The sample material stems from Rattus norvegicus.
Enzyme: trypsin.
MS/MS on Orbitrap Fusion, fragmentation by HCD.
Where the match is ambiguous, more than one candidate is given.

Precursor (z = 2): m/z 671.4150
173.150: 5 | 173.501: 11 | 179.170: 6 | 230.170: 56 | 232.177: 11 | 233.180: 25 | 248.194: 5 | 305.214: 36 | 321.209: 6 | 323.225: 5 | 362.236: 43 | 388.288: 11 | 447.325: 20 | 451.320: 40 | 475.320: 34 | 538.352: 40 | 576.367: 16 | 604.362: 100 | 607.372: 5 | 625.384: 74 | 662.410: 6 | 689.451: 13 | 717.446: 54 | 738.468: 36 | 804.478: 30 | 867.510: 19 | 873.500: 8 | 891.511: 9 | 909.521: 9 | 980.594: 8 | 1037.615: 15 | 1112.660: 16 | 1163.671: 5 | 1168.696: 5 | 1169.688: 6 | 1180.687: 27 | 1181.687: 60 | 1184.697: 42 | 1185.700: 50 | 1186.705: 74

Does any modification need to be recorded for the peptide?
Yes, the following: a TMTpro tag on the N-terminus and a TMTpro tag on K7.

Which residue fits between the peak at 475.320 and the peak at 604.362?
It works out to 129.042, which fits glutamate (E) (residue mass 129.043).

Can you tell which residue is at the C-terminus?
K, that is, lysine.

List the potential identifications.
- [TMTpro]-GLEISSK[TMTpro] (prob. 99%)

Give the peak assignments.
tag ion 305.21; b1 362.24; a2 447.33; y1 451.32; b2 475.32; y2 538.35; a3 576.37; b3 604.36; y3-H2O 607.37; y3 625.38; parent-H2O²⁺ 662.41; a4 689.45; b4 717.45; y4 738.47; b5 804.48; y5 867.51; b6-H2O 873.50; b6 891.51; y6 980.59

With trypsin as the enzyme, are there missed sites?
No missed sites.